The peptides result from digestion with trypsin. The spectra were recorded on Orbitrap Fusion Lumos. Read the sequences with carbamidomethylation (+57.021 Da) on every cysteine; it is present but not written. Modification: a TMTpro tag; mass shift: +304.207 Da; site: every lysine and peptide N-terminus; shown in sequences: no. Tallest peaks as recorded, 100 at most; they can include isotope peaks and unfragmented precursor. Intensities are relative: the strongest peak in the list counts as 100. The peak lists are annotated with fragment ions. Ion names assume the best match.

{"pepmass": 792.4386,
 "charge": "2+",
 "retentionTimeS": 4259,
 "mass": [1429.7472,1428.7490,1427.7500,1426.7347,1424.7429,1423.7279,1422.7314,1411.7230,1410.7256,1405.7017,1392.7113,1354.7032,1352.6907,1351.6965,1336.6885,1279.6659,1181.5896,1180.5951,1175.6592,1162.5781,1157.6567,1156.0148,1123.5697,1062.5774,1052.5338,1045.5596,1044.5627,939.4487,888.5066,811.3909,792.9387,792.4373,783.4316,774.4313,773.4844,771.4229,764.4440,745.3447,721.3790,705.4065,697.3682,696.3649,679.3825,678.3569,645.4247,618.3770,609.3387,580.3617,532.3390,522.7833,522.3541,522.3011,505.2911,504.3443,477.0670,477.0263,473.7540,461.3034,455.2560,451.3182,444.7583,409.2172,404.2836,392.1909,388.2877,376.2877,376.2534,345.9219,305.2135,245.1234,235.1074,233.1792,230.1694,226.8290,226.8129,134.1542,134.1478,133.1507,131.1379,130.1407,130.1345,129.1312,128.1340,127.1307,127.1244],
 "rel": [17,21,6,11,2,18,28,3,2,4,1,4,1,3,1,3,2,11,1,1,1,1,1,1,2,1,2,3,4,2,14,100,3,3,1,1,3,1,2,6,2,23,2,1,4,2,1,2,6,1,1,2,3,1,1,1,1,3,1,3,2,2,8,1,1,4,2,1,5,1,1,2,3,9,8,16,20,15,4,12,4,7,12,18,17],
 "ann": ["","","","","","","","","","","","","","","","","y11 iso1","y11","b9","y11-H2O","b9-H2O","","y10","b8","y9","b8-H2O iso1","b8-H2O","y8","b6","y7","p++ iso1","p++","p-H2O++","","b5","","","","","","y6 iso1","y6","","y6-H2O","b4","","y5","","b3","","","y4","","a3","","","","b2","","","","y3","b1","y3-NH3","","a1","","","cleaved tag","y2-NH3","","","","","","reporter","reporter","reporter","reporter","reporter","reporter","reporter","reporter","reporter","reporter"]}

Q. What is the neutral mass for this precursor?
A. 1582.863 Da = 2 × (m/z − 1.00728).

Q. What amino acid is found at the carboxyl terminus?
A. That is arginine (R).

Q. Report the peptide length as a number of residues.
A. 12 residues.

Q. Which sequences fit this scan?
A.
#1 VGALQDSSLFSR	99%